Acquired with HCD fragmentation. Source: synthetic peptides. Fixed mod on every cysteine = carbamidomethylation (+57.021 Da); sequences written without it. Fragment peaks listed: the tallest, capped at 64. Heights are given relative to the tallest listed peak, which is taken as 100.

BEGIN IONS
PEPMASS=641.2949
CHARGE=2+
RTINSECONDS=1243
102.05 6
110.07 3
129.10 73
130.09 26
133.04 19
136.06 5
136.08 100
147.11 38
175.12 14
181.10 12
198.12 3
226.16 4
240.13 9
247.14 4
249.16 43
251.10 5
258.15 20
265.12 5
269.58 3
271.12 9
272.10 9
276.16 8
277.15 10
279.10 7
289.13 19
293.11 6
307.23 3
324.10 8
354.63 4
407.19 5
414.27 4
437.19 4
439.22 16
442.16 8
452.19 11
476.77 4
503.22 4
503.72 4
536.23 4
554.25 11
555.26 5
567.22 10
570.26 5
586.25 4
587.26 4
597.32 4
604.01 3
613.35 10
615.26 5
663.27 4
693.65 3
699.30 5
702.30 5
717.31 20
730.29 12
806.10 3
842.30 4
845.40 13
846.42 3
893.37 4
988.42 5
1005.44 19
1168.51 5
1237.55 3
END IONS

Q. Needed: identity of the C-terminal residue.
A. Lysine [K].

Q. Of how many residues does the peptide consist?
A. The peptide has 9 residues.

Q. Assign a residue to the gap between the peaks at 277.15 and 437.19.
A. It works out to 160.04, which fits cysteine (C) with carbamidomethylation (residue mass 160.03).

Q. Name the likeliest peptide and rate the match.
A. LYCKYDYEK
ID confidence: 99%
Competing matches: nothing close

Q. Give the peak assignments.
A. immonium E (102.05); y1-H2O (129.10); y1-NH3 (130.09); immonium C(cam) (133.04); immonium Y (136.08); y1 (147.11); a2 (249.16); internal YD-CO (251.10); y2-H2O (258.15); internal YE-CO (265.12); y2 (276.16); b2 (277.15); internal YD (279.10); internal CK (289.13); internal YE (293.11); internal YC (324.10); internal KYD (407.19); b3 (437.19); y3 (439.22); internal YDY (442.16); internal YCK (452.19); y7^2 (503.22); b7^2 (503.72); y4-H2O (536.23); y4 (554.25); internal CKYD (567.22); internal KYDY (570.26); internal YCKY (615.26); y5-H2O (699.30); y5 (717.31); y6 (845.40); b7-H2O (988.42); y7 (1005.44); y8 (1168.51)

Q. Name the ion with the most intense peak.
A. The ion at m/z 136.08 is immonium Y, corresponding to the immonium ion of tyrosine.